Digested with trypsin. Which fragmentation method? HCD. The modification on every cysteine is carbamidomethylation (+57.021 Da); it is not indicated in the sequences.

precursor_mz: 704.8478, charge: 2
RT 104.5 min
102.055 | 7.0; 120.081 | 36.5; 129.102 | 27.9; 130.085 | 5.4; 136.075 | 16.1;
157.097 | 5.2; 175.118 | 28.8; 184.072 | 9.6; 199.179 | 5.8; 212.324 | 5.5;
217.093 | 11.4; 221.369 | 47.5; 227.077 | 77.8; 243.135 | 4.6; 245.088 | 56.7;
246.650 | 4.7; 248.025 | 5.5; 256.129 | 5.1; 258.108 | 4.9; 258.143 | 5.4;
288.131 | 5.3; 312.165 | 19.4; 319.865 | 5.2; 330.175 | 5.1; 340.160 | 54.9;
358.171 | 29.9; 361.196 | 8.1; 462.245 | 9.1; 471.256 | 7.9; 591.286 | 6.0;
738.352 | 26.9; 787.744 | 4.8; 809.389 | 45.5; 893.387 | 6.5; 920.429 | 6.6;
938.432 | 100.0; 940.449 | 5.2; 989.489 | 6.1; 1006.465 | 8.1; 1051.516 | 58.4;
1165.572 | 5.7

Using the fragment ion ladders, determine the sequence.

The precursor, m/z 704.8478 with charge state 2+, has neutral mass 1407.681 Da.

Beginning at water plus a proton (19.018), read the y ions from the C-terminus:
y1 175.118: +156.100 = R
y2 361.196: +186.078 = W
y3 462.245: +101.049 = T
y4 591.286: +129.041 = E
y5 738.352: +147.066 = F
y6 809.389: +71.037 = A
y7 938.432: +129.043 = E
y8 1051.516: +113.084 = L/I
End of the y ladder to MH+: 357.17 = an open gap

From the N-terminus, the b series, with one proton (1.007) as its origin:
b? 245.088: +244.081 = a gap that could be D + E, or M(+15.99) + P
b? 358.171: +113.083 = L/I
b? 471.256: +113.085 = L/I

What the steps support is <244.081>LLEAFETWR; they leave the rest open. L = Leu or Ile.

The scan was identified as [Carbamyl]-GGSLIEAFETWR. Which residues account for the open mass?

[Carbamyl]-GGS weighs 244.081, for the gap of 244.081.
Peptide mass: 1407.678 Da (calculated).

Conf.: very strong
Ions assigned:
y1 +R: 175.118
y2 +W: 361.196
y3 +T: 462.245
y4 +E: 591.286
y5 +F: 738.352
y6 +A: 809.389
y7 +E: 938.432
y8 +I: 1051.516
b3 +[Carbamyl]-GGS: 245.088
b4 +L: 358.171
b5 +I: 471.256
y7-H2O: 920.429
b3-H2O: 227.077
b4-H2O: 340.160
a3: 217.093
a4: 330.175
int IE: 243.135
int GSL: 258.143
int TW: 288.131
imm(E): 102.055
imm(F): 120.081